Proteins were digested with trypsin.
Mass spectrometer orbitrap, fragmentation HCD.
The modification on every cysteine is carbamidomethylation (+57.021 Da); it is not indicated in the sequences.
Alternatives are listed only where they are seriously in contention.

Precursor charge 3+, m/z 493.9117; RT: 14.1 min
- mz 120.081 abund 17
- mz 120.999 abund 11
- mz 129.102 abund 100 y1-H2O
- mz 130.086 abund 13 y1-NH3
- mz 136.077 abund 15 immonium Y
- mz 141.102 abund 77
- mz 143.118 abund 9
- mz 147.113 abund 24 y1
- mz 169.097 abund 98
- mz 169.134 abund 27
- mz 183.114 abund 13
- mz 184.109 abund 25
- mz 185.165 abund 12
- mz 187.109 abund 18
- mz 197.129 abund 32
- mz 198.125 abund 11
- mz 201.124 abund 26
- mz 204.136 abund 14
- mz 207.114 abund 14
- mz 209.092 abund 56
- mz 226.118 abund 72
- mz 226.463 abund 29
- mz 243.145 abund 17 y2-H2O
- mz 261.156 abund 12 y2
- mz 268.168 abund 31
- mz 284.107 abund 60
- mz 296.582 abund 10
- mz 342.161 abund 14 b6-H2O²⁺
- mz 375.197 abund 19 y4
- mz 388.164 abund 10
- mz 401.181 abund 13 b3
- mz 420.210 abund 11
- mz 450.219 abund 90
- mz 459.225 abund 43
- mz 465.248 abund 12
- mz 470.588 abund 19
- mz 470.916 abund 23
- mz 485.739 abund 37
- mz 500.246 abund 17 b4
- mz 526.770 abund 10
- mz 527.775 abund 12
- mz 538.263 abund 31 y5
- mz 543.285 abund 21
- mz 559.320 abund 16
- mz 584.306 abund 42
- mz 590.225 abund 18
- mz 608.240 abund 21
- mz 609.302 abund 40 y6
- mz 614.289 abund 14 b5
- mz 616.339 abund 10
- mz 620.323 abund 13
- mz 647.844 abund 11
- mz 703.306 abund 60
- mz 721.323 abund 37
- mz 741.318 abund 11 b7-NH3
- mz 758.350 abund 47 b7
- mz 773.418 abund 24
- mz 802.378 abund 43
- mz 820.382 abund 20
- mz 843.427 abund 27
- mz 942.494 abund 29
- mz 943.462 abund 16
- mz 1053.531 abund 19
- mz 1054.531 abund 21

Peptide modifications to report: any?
No, none to report.

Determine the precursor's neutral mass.
1478.713 Da, from (m/z − 1.00728) × 3.

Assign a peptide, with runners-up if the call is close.
REDVNSGLAYGGNK
Estimated confidence: firm

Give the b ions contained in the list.
b3, b4, b5 and b7.

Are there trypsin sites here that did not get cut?
Missed sites: 1, after R1.

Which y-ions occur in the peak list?
y1, y2, y4, y5 and y6.

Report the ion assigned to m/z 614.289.
At m/z 614.289: b5, corresponding to the first 5 residues (REDVN), charge 1+.